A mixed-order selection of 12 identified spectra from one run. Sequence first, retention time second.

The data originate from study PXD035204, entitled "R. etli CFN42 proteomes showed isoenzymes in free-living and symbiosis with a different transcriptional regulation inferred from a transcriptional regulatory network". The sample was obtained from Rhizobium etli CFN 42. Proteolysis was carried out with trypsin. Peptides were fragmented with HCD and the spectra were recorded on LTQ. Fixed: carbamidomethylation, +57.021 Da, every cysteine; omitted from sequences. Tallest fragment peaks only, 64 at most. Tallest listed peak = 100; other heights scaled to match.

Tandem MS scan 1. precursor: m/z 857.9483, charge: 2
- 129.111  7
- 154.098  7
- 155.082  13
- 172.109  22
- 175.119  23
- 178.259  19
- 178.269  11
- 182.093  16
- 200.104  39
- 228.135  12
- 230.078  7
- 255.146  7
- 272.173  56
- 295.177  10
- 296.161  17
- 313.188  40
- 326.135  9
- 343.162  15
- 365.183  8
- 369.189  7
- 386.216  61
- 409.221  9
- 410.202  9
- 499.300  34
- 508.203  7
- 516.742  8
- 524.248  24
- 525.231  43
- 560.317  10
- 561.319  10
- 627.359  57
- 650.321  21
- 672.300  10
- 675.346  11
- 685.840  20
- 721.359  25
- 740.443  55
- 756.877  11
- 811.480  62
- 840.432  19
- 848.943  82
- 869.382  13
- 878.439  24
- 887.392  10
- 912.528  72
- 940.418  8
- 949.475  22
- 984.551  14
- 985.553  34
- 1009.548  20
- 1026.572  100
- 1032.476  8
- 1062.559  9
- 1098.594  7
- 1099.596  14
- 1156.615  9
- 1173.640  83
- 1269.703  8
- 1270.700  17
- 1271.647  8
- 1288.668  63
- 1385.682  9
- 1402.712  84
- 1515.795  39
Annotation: y1 +R 175.119, y2 +P 272.173, y3 +N 386.216, y4 +I 499.300, y5 +Q 627.359, y6 +L 740.443, y7 +A 811.480, y8 +T 912.528, y9 +N 1026.572, y10 +F 1173.640, y11 +D 1288.668, y12 +N 1402.712, y13 +L 1515.795, b2 +QA 200.104, b3 +L 313.188, y2-NH3 255.146, y3-NH3 369.189, y9-NH3 1009.548, y10-NH3 1156.615, y11-NH3 1271.647, y12-NH3 1385.682, b2-H2O 182.093, b3-H2O 295.177, b3-NH3 296.161, b4-H2O 409.221, b4-NH3 410.202, b5-H2O 524.248, b5-NH3 525.231, b6-NH3 672.300, b8-NH3 887.392, a2 172.109, prec-H2O++ 848.943, int LN 228.135, int ND 230.078, int LND 343.162
Possible identities:
1. QALNDFNTALQINPR	secure
Probable co-eluting peptide: ESNLGLNPIVDGQSLR [z=2] - y5 560.317, y6 675.346, y9 984.551, y10 1098.594
Eluted at 128.4 min

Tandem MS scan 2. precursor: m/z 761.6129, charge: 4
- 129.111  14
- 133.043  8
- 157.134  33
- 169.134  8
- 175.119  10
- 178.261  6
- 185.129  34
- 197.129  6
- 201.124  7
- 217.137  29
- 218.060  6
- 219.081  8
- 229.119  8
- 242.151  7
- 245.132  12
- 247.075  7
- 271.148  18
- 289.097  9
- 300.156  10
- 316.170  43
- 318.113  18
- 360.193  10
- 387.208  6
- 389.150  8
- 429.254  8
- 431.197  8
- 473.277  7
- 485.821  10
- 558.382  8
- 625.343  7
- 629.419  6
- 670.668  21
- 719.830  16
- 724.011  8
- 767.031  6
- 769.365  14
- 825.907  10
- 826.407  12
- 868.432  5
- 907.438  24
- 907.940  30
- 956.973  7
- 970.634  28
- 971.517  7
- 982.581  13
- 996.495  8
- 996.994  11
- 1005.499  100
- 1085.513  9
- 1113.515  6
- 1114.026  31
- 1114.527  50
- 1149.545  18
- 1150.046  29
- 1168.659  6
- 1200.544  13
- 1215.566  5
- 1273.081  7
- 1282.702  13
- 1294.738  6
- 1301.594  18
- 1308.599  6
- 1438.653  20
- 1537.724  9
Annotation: y1 +R 175.119, y5 625.343, y9 1113.515, y10 +S 1200.544, y11 +T 1301.594, y12 +H 1438.653, y12++ 719.830, y13 +V 1537.724, y13++ 769.365, y14++ +I 825.907, y15++ +Y 907.438, y16++ +V 956.973, y17++ +P 1005.499, y17+++ 670.668, y18++ +C 1085.513, y18+++ 724.011, y19++ +G 1114.026, y20++ +A 1149.545, b2 +AI 185.129, b3 +M 316.170, b4 +I 429.254, y17-H2O++ 996.495, y17-NH3++ 996.994, a2 157.134, int PV-CO 169.134, int PV 197.129, int IM-CO 217.137, int GC 218.060, int DM-CO 219.081, int IM 245.132, int DM 247.075, int AGC 289.097, int IAD 300.156, int ADM 318.113, int PVY 360.193, int ADMA 389.150, int MIAD 431.197, int PVYI 473.277, immonium C(cam) 133.043, y14++ isotope 826.407, y15++ isotope 907.940, y19++ isotope 1114.527, y20++ isotope 1150.046
Possible identities:
1. AIMIADMAGCPVYIVHTSCEQAHEAIR	secure
Eluted at 136.7 min

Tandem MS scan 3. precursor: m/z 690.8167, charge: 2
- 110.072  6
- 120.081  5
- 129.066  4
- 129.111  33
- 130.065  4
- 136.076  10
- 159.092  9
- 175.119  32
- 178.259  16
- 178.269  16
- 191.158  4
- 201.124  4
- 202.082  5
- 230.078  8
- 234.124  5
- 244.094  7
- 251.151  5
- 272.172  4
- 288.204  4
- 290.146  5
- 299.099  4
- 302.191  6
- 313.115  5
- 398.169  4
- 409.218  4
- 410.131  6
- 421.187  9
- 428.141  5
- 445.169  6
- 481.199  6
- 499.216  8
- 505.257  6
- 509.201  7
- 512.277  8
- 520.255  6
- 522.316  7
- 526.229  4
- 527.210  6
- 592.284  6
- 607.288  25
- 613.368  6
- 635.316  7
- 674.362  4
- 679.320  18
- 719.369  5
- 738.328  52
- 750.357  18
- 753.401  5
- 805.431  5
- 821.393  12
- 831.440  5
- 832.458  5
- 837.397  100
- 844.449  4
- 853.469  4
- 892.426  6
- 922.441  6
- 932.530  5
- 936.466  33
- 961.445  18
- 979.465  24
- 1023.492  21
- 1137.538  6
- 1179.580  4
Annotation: y1 +R 175.119, y2 +D 290.146, y3 +M 421.187, y4 +V 520.255, y5 +S 607.288, y6 +M 738.328, y7 +V 837.397, y8 +V 936.466, y9 +S 1023.492, y10 +N 1137.538, b2 +GA 129.066, b3 +D 244.094, b5 +NS 445.169, b5-NH3 428.141, b6-H2O 526.229, b6-NH3 527.210, int NS 202.082, int DN 230.078
Possible identities:
1. GADNSVVMSVMDR	secure
Probable co-eluting peptide: LHGTPEWASIGTAASSGCIR [z=3] - b2 251.151, y2 288.204, b4 409.218, y4 505.257, y5 592.284, b6 635.316, y6 679.320, y7 750.357, b7 821.393, y9 922.441, b9 979.465, y12 1179.580
Eluted at 109.1 min

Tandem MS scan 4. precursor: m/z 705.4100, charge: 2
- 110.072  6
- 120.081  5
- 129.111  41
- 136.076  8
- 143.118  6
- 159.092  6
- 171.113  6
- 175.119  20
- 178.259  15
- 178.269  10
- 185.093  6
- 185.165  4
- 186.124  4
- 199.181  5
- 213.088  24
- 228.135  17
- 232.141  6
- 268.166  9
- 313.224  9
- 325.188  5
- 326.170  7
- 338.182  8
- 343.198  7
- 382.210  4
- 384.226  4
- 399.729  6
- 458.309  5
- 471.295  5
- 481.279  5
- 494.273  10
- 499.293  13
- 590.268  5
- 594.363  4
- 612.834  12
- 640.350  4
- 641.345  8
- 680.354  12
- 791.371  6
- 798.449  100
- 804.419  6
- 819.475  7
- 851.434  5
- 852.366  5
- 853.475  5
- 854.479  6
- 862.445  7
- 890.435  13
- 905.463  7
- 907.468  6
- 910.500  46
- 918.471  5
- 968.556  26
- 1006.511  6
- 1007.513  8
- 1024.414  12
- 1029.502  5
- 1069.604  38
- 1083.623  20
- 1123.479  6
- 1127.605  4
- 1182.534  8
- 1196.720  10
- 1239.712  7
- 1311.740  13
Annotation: y1 +R 175.119, y4 +IVA 458.309, y7 +PQD 798.449, y7++ 399.729, y9 +GI 968.556, y10 +T 1069.604, y12 +GL 1239.712, b2 +VA 171.113, b3 +G 228.135, b6 +LTG 499.293, b6-H2O 481.279, b7-H2O 594.363, b9-H2O 819.475, a2 143.118, a6 471.295, int GIP 268.166, int AGLT 343.198
Possible identities:
1. VAGLTGIPQDIVAR	secure
Eluted at 130.1 min

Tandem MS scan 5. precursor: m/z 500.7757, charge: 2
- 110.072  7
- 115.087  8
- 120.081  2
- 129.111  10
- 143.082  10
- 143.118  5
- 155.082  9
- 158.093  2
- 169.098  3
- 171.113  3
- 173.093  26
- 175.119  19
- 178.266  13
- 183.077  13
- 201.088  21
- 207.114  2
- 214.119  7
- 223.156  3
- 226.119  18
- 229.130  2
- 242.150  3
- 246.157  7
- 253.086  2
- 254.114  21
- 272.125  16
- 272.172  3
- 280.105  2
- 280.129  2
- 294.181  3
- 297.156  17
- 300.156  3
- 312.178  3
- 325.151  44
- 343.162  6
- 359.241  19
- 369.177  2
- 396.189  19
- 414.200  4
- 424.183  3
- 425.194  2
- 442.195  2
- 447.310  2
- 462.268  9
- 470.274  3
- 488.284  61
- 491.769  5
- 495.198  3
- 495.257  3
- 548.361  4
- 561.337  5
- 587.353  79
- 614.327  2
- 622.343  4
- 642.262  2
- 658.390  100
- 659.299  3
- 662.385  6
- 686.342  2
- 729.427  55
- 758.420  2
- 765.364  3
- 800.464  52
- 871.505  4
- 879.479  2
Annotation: y1 +R 175.119, y2 +A 246.157, y3 +L 359.241, y4 +E 488.284, y5 +V 587.353, y5++ 294.181, y6 +A 658.390, y7 +A 729.427, y8 +A 800.464, y9 +A 871.505, b2 +EA 201.088, b3 +A 272.125, b4 +A 343.162, b5 +A 414.200, y1-NH3 158.093, y2-NH3 229.130, y4-H2O 470.274, b2-H2O 183.077, b3-H2O 254.114, b4-H2O 325.151, b5-H2O 396.189, b6-H2O 495.257, a2 173.093, prec-H2O++ 491.769, int AA-CO 115.087, int AA 143.082, int AV-CO 143.118, int AV 171.113, int AAA 214.119, int AAV 242.150, int AVE 300.156
Possible identities:
1. EAAAAVELAR	secure
Eluted at 59.6 min

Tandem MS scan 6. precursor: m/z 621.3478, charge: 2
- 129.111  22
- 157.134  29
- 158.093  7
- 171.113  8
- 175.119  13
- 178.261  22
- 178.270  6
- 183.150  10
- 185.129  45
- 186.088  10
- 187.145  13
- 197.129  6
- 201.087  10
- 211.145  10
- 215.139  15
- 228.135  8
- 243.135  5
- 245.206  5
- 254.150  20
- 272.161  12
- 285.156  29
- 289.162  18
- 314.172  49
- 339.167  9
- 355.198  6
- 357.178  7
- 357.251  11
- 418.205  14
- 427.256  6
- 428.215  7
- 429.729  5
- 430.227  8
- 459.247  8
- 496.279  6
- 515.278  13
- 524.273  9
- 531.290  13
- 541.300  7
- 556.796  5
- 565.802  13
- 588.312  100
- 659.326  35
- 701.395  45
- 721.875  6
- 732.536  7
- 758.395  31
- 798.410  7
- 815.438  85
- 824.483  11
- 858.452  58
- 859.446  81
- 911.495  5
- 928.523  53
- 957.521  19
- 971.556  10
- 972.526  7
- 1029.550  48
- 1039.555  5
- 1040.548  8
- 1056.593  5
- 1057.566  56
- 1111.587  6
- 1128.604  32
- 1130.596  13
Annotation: y1 +R 175.119, y2 +N 289.162, y3 +E 418.205, y4 +L 531.290, y5 +G 588.312, y6 +L 701.395, y7 +N 815.438, y8 +L 928.523, y9 +E 1057.566, y10 +A 1128.604, b2 +IA 185.129, b3 +E 314.172, b4 +L 427.256, b5 +N 541.300, b8 +LGL 824.483, y1-NH3 158.093, y7-NH3 798.410, y8-NH3 911.495, y9-H2O 1039.555, y9-NH3 1040.548, y10-NH3 1111.587, b5-NH3 524.273, a2 157.134, int LG 171.113, int AE 201.087, int EL-CO 215.139, int LN 228.135, int EL 243.135, int NLG 285.156, int ELN-H2O 339.167, int ELN 357.178, int AELN 428.215
Possible identities:
1. IAELNLGLENR	secure
Eluted at 112.3 min

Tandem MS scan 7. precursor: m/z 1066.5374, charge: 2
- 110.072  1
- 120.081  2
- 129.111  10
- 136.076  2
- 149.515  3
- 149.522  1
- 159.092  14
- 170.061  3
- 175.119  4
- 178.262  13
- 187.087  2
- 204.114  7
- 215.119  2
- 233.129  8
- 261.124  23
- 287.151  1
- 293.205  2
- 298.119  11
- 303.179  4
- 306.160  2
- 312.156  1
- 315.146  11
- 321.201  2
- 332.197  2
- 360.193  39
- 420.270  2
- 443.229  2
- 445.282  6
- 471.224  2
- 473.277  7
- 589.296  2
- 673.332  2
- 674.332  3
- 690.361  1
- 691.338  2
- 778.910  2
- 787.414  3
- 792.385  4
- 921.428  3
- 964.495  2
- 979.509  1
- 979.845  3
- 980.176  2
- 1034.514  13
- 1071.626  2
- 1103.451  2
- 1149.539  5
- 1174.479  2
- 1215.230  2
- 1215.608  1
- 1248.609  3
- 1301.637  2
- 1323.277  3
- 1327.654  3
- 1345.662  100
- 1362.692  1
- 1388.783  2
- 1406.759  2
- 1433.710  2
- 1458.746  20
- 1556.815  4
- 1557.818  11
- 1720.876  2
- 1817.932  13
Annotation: y1 +R 175.119, y2 +Q 303.179, y6 691.338, y7 +T 792.385, y8 +E 921.428, y9 +L 1034.514, y10 +D 1149.539, y11 +V 1248.609, y12 +P 1345.662, y12++ 673.332, y13 +I 1458.746, y14 +V 1557.818, y15 +Y 1720.876, y16 +P 1817.932, b2 +WQ 315.146, b5 +PYV 674.332, b6 +I 787.414, y12-H2O 1327.654, y17-H2O++ 964.495, b2-NH3 298.119, a2 287.151, int PY-CO 233.129, int PY 261.124, int PVD 312.156, int PYV 360.193, int PYVI 473.277, immonium Y 136.076, immonium W 159.092
Possible identities:
1. WQPYVIPVDLETATSEQR	secure
Eluted at 163.2 min

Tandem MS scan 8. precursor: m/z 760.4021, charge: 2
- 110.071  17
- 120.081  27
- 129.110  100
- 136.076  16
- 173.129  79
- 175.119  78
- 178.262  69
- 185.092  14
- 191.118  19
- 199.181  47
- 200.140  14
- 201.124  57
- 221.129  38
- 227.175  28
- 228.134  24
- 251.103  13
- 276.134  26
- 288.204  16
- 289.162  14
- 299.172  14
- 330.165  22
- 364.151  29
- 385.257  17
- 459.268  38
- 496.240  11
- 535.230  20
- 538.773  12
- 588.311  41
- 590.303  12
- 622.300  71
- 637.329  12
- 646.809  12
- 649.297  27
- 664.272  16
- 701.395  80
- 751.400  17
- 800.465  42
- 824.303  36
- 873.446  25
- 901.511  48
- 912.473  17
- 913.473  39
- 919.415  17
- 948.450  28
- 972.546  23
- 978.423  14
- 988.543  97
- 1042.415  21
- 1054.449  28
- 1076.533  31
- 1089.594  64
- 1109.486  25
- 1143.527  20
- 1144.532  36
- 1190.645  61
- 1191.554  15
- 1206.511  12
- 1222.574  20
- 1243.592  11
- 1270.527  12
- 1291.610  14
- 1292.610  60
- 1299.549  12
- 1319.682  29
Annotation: y1 +R 175.119, y2 +N 289.162, y4 +GI 459.268, y5 +E 588.311, y6 +I 701.395, y7 +V 800.465, y8 +T 901.511, y9 +S 988.543, y10 +T 1089.594, y11 +T 1190.645, y12 +E 1319.682, b2 +SL 201.124, b3 +E 330.165, a2 173.129, prec-H2O++ 751.400
Possible identities:
1. SLETTSTVIEGINR	secure
Eluted at 104.8 min

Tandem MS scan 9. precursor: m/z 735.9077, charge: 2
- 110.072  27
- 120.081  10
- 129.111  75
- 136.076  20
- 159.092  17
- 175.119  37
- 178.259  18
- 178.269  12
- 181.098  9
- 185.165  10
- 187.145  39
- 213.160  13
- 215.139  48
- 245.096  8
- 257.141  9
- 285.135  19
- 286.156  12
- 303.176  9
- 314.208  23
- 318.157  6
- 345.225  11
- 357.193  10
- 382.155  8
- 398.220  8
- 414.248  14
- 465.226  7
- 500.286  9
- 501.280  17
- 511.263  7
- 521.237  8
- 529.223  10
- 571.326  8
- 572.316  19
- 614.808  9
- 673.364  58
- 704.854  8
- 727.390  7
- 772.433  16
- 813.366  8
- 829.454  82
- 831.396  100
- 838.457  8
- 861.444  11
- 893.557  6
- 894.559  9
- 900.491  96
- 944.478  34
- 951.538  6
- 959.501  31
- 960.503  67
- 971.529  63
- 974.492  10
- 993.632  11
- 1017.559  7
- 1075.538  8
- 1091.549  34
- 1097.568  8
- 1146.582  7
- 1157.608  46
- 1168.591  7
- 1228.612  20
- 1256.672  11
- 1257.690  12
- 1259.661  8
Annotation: y1 +R 175.119, y4 +PAA 414.248, y5 +S 501.280, y6 +A 572.316, y7 +T 673.364, y8 +V 772.433, y9 +G 829.454, y10 +A 900.491, y11 +A 971.529, y12 +W 1157.608, y13 +V 1256.672, b2 +TI 215.139, b3 +V 314.208, b4 +W 500.286, b5 +A 571.326, a2 187.145, prec-NH3++ 727.390, int VW 286.156, int VWA 357.193, immonium W 159.092
Possible identities:
1. TIVWAAGVTASPAAR	secure
Probable co-eluting peptide: LVIATNENDILTR [z=2] - b2 213.160, y8 974.492, y9 1075.538, y10 1146.582, y11 1259.661
Eluted at 115.1 min

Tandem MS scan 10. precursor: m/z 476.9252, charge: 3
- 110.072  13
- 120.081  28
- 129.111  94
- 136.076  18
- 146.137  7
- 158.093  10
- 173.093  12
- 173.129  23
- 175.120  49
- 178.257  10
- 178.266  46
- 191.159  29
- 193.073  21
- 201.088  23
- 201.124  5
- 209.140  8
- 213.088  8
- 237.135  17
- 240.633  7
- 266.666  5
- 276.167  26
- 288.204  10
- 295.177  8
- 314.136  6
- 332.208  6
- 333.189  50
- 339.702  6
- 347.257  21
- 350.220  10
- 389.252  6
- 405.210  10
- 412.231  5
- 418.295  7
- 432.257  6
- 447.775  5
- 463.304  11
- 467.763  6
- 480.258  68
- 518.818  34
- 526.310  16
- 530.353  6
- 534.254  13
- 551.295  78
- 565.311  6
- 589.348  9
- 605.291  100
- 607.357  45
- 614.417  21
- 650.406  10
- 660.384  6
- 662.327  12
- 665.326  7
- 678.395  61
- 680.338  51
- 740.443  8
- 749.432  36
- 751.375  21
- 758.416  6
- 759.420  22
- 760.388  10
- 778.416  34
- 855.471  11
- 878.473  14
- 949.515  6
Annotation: y1 +R 175.120, y2 +T 276.167, y3 +G 333.189, y4 +F 480.258, y4++ 240.633, y5 +A 551.295, y6 +E 680.338, y7 +A 751.375, b2 +HV 237.135, b3 +L 350.220, b4 +L 463.304, b6 +SG 607.357, b7 +A 678.395, b7++ 339.702, b8 +A 749.432, b9 +E 878.473, b10 +A 949.515, y1-NH3 158.093, y6-H2O 662.327, b3-H2O 332.208, b5-H2O++ 266.666, b6-H2O 589.348, b6-H2O++ 295.177, b7-H2O 660.384, a2 209.140, int AE-CO 173.093, int LS-CO 173.129, int AE 201.088, int LS 201.124, immonium H 110.072, immonium F 120.081
Possible identities:
1. HVLLSGAAEAFGTR	secure
Eluted at 95.1 min

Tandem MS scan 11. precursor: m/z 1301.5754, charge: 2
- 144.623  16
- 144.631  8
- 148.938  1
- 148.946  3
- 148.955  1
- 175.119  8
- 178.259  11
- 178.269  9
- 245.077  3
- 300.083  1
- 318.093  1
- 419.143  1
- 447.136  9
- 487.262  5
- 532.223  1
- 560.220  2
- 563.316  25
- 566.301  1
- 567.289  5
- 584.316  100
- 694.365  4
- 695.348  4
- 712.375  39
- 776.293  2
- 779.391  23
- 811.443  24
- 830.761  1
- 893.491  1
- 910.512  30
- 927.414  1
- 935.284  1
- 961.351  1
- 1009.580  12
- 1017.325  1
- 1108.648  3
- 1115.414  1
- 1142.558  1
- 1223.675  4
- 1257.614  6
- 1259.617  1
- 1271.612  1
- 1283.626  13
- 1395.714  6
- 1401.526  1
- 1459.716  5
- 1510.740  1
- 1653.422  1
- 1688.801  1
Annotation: y1 +R 175.119, y4 +PQS 487.262, y5 +P 584.316, y6 +Q 712.375, y7 +V 811.443, y8 +V 910.512, y9 +V 1009.580, y10 +V 1108.648, y11 +D 1223.675, y13 +GD 1395.714, y14 +D 1510.740, b3 +DSD 318.093, b4 +E 447.136, b5 +I 560.220, b7 +DT 776.293, y5-H2O 566.301, y5-NH3 567.289, y6-H2O 694.365, y6-NH3 695.348, y8-NH3 893.491, b3-H2O 300.083, a4 419.143, a5 532.223, int DE 245.077
Possible identities:
1. DSDEIDTSDNDGDDVVVVQPPQSR	secure
Eluted at 121.3 min

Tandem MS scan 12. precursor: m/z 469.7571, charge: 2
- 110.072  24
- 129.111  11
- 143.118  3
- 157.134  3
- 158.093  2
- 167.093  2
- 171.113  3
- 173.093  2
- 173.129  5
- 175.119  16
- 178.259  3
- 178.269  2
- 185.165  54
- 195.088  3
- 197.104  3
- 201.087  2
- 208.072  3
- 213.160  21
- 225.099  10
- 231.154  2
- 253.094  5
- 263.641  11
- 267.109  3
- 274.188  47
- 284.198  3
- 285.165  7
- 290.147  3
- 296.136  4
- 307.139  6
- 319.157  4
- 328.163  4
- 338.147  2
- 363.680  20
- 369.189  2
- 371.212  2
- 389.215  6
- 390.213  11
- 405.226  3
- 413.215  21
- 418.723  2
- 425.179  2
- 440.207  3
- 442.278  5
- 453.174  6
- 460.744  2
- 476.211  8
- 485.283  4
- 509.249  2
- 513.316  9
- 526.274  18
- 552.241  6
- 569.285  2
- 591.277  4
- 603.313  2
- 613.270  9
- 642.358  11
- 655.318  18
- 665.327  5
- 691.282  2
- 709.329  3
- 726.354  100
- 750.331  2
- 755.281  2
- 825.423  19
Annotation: y1 +R 175.119, y2 +V 274.188, y3 +D 389.215, y4 +H 526.274, y4++ 263.641, y5 +E 655.318, y5++ 328.163, y6 +A 726.354, y6++ 363.680, y7 +V 825.423, y7++ 413.215, b2 +IV 213.160, b3 +A 284.198, b6 +EHD 665.327, y1-NH3 158.093, y4-NH3 509.249, y5-H2O++ 319.157, y6-NH3 709.329, a2 185.165, int VA-CO 143.118, int VA 171.113, int AE-CO 173.093, int AE 201.087, int HD-CO 225.099, int HD 253.094, int EH 267.109, int AEH 338.147, int AEHD 453.174, immonium H 110.072
Possible identities:
1. IVAEHDVR	secure
Eluted at 29.3 min